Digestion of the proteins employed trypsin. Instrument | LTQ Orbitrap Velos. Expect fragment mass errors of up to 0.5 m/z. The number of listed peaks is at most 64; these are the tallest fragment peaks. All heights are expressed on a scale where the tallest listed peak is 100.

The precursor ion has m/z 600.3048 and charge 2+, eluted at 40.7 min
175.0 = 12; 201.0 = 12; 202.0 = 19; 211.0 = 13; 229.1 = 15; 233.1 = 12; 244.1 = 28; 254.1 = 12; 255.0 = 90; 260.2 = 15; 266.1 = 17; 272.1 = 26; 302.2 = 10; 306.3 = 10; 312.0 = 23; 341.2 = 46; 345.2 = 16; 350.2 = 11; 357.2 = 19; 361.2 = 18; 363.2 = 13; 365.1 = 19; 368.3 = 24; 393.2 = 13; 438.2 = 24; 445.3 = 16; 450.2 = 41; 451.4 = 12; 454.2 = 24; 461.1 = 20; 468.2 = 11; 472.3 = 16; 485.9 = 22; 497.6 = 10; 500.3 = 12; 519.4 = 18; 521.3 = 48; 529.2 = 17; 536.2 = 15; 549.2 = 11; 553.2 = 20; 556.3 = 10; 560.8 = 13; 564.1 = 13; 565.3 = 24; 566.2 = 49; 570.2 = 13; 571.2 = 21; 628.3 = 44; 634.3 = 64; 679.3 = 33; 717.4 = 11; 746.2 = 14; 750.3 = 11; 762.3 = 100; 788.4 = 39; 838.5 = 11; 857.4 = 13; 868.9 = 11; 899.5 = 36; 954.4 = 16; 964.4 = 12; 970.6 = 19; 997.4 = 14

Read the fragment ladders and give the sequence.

The neutral mass of the precursor (m/z 600.3048, 2+) is 1198.595 Da.

In the y series, reading runs from the C-terminus and begins at water plus a proton (19.018):
y1 175.0: +156.0 = R
y3 363.2: +188.2 = a gap consistent with G + M, or S + T
y4 450.2: +87.0 = S
y5 521.3: +71.1 = A
y6 634.3: +113.0 = L/I
y7 762.3: +128.0 = K/Q
y8 899.5: +137.2 = H
Last y ion to whole peptide (MH+): 300.1 = a gap consistent with H + Y, or N + W

We read the b series from the N-terminus, starting from a proton (1.007):
b2 202.0: +201.0 = a gap consistent with N + S
b4 438.2: +236.2 = a gap consistent with H + V
b5 566.2: +128.0 = K/Q
b6 679.3: +113.1 = L/I
b7 750.3: +71.0 = A

Between the cleavages of b 202.0 and y 899.5, by the precursor mass: 99.1 = V

Putting the steps together: <gap 201.0>VH(K/Q)LAS<gap 188.2>R. This is not a full sequence. Each L may be isoleucine.

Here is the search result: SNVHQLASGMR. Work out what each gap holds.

- SN: calculated 201.075, observed 201.0
- GM: calculated 188.062, observed 188.2
Its calculated mass is 1198.588 Da, and the precursor gives 1198.595.

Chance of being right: 0.99
What each peak is: 175.0 (y1); 202.0 (b2); 345.2 (y3-H2O); 363.2 (y3); 438.2 (b4); 450.2 (y4); 451.4 (y4 13C); 521.3 (y5); 549.2 (b5-NH3); 566.2 (b5); 634.3 (y6); 679.3 (b6); 750.3 (b7); 762.3 (y7); 899.5 (y8)